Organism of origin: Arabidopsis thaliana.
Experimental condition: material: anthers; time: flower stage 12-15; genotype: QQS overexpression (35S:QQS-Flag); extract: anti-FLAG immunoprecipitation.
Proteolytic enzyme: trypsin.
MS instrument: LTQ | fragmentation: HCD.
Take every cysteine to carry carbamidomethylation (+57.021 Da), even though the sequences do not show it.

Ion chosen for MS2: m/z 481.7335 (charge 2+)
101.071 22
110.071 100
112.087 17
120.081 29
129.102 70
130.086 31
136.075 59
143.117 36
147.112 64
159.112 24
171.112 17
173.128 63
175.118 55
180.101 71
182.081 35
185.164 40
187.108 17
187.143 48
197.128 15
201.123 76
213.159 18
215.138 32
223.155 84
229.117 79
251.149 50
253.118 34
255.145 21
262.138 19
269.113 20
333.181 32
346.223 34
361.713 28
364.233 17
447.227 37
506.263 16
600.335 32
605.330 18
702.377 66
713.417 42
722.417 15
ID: NDQVDLMK
P(correct): 90%
Calculated mass: 961.4539 Da
Bond coverage: 3 of 7
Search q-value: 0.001
Annotated peaks: 147.112: y(1), 506.263: y(4), 605.330: y(5), 129.102: y(1)-H2O, 130.086: y(1)-NH3, 101.071: immonium Q